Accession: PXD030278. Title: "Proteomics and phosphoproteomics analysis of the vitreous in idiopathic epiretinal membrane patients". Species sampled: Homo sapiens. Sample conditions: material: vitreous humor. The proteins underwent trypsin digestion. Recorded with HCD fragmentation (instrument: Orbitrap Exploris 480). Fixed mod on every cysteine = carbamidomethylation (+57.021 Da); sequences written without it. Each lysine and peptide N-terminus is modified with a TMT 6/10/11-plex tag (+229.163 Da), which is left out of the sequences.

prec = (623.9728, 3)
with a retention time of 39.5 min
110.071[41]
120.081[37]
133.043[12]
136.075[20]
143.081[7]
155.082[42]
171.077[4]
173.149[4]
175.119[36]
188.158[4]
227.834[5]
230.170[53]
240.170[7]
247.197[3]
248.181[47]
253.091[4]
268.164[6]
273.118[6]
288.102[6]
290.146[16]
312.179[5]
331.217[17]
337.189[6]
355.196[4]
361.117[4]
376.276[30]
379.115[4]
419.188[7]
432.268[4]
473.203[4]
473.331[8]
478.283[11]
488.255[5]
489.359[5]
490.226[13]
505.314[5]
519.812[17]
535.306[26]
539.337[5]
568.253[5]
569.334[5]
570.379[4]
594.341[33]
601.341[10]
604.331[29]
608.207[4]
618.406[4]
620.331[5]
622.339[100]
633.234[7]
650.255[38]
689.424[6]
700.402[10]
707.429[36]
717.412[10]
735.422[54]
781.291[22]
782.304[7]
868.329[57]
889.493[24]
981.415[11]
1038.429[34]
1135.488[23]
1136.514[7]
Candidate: TFGSLPGLSMCAEDR 0.99
Mods: only the fixed ones | Formula: C76[13C]4H129N20[15N]O26S2 | Share of listed intensity explained: 72% | Backbone bonds with an ion: 14 of 14 | Source protein: Ceruloplasmin (CP, P00450) | Protein positions: 266-280
Ions assigned:
b4 622.339
y7 868.329
b5 735.422
tag ion 230.170
internal PG 155.082
y5 650.255
immonium F 120.081
y1 175.119
a5 707.429
y9 1038.429
a4 594.341
b4-H2O 604.331
b3 535.306
b7 889.493
y10 1135.488
y6 781.291
b1 331.217
y2 290.146
y4 490.226
immonium C(cam) 133.043
b2 478.283
y8 981.415
b5-H2O 717.412
y3 419.188
y5-NH3 633.234
internal LPG 268.164
y2-NH3 273.118
y10++ 568.253
internal GSLP 355.196
y4-NH3 473.203
internal CAE 361.117